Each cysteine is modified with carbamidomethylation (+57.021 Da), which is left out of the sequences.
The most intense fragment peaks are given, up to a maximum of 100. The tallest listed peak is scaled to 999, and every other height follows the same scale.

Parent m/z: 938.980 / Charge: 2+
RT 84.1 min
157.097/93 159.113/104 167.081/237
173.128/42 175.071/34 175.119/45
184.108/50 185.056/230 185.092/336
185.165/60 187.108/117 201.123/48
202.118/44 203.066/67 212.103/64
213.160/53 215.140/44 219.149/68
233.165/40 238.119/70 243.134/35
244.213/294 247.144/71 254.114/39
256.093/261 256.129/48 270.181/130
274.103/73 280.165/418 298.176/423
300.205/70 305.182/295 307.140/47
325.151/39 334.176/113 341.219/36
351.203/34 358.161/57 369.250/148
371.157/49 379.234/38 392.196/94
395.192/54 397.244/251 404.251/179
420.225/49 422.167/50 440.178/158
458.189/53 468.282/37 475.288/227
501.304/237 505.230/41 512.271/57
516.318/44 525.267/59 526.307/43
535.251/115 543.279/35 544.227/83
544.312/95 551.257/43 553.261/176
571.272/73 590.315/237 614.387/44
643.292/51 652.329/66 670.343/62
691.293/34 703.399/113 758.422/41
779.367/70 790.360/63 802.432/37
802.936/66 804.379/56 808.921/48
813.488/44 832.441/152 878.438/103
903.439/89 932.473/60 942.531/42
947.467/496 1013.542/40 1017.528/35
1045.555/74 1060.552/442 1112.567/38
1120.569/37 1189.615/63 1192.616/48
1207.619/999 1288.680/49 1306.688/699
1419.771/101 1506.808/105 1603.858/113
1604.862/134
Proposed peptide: DSAPSIVFIDEIDAVGTK 99%
Mods: none; Elemental formula: C83H133N19O30; Monoisotopic mass: 1875.9466 Da; Explained intensity: 71%; Cleavages seen: 14 of 17; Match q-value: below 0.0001; Protein's organism: Entamoeba histolytica; Precursor neutral mass: 1875.945 Da; Order taken from the database: D1-S2, G16-K18
Annotated peaks:
1207.619 → y11
1306.688 → y12
947.467 → y9
1060.552 → y10
298.176 → internal-PSI
280.165 → internal-PSI-H2O
185.092 → internal-PS
305.182 → y3
256.093 → b3-H2O
397.244 → internal-PSIV
167.081 → internal-PS-H2O
590.315 → y6
185.056 → b2-H2O
475.288 → y5
404.251 → y4
553.261 → b6-H2O
440.178 → b5-H2O
832.441 → y8
1604.862 → y15 13C
703.399 → y7
1603.858 → y15
1506.808 → y14
1419.771 → y13
544.312 → internal-PSIVF
157.097 → internal-VG
274.103 → b3
571.272 → b6
247.144 → internal-VF
238.119 → internal-SAP-H2O
219.149 → internal-VF-CO
203.066 → b2
802.936 → y15++ 13C
652.329 → b7-H2O
1189.615 → y11-H2O
670.343 → b7
185.165 → internal-IV-CO
358.161 → internal-IDE
213.160 → internal-IV
458.189 → b5
1288.680 → y12-H2O
371.157 → b4
201.123 → internal-SI
256.129 → internal-SAP
215.140 → internal-EI-CO
173.128 → internal-SI-CO
505.230 → internal-FIDE
802.432 → y15++
243.134 → internal-EI
543.279 → a6
175.071 → a2

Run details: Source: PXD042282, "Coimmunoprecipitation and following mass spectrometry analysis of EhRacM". Sample from Entamoeba histolytica HM-1:IMSS. Sample details: strain: HM-1:IMSS; material: trophozoites; genotype: empty vector (pEhEx-HA mock); treatment: DSP crosslinking; medium: BIS medium; extract: anti-HA co-immunoprecipitation eluate. The enzyme used for digestion was trypsin. Spectra were acquired on Orbitrap Fusion Lumos.